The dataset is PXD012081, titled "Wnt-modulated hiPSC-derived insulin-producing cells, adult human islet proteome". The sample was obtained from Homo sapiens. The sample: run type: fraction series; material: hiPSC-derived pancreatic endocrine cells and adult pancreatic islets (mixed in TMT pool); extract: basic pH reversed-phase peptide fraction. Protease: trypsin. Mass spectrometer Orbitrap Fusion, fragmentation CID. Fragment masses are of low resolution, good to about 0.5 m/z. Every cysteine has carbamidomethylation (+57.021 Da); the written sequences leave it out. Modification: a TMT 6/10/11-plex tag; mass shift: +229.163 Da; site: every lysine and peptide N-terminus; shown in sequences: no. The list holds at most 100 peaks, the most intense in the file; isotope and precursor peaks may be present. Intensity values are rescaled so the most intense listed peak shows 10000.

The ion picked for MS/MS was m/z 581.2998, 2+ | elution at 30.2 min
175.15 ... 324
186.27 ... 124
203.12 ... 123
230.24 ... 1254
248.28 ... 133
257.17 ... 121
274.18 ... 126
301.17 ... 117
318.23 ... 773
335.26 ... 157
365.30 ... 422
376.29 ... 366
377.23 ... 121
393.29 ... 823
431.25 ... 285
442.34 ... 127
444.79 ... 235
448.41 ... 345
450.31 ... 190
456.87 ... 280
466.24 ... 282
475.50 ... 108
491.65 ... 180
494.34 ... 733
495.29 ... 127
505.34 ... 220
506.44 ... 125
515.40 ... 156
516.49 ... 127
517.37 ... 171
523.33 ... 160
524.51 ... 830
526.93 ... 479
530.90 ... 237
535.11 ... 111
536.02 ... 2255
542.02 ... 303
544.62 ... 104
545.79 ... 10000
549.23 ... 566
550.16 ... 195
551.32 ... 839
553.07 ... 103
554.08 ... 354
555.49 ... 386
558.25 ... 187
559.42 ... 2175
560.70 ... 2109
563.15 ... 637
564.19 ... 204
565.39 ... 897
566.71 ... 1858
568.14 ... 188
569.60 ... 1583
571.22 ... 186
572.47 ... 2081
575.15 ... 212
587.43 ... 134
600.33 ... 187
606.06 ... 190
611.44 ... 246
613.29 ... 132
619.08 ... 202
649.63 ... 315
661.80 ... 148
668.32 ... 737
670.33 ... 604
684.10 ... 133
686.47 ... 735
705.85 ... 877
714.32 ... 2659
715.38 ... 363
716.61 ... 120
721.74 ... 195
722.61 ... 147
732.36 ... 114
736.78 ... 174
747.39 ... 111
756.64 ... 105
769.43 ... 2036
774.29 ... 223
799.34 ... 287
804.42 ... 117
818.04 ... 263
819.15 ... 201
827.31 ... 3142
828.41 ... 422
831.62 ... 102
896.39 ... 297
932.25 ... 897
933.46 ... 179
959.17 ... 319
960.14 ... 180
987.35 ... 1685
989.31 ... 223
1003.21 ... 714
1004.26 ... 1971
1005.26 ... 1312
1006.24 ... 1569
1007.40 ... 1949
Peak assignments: 175.15: y1+ +R; 448.41: y3+ +LC; 611.44: y4+ +Y; 668.32: y5+ +G; 769.43: y6+ +T; 393.29: b1+ +Y; 494.34: b2+ +T; 551.32: b3+ +G; 714.32: b4+ +Y; 827.31: b5+ +L; 987.35: b6+ +C; 318.23: y2-NH3+; 431.25: y3-NH3+; 365.30: a1+; 466.24: a2+; 572.47: parent-H2O++; 495.29: b2+ isotope; 715.38: b4+ isotope; 828.41: b5+ isotope
Match: YTGYLCR - high, 99%
PTMs: only the fixed ones
Chemical formula: C49[13C]4H81N12[15N]O14S
Error: -0.1 ppm
Matched intensity: 28%
Taxon: Homo sapiens
Residues the ladder does not order: none